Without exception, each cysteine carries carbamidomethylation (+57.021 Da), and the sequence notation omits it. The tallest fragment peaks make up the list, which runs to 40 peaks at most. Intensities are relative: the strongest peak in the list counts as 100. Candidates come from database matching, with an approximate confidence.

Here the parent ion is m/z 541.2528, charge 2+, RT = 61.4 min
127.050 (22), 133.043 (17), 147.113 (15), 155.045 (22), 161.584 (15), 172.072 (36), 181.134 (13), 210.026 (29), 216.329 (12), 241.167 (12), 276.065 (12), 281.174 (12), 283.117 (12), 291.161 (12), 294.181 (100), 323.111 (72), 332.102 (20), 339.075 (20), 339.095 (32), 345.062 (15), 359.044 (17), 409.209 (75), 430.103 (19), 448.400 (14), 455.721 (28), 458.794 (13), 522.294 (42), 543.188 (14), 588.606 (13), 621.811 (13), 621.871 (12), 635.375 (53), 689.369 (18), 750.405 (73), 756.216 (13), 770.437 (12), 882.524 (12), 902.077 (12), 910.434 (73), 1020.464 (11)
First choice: GNCDLLDFK, probability 0.99
Mods: only the fixed ones
Elemental formula: C46H72N12O16S
Calculated mass: 1080.4910 Da
Mass error: +0.0 ppm
Backbone bonds with an ion: 7 of 8
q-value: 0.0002
Source protein: Elongation factor G (fusA, Q3ZZM6)
Precursor neutral mass: 1080.491 Da
Stretches of unproven order: G1-N2
Peak assignments: 294.181: y2+; 409.209: y3+; 750.405: y6+; 910.434: y7+; 635.375: y5+; 522.294: y4+; 172.072: b2+; 455.721: y7++; 155.045: b2-NH3+; 332.102: b3+; 430.103: b4-NH3+; 133.043: imm. C(cam); 147.113: y1+; 543.188: b5-NH3+; 276.065: CD internal

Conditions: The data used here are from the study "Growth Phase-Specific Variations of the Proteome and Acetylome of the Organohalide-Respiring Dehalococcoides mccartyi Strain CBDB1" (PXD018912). Derived from Dehalococcoides mccartyi CBDB1. The study examines how the proteome and the lysine acetylome of the organohalide-respiring bacterium Dehalococcoides mccartyi strain CBDB1 change across growth phases when it grows on 1,2,3-trichlorobenzene. Triplicate cultures were harvested in exponential and stationary phase. A second experiment also covered the inoculum and a control culture without electron acceptor, alongside transcript quantification of reductive dehalogenase genes. The sample: strain: CBDB1; material: cells; medium: carbonate-buffered synthetic medium with acetate, hydrogen and 1,2,3-trichlorobenzene. Proteins were cut into peptides with trypsin.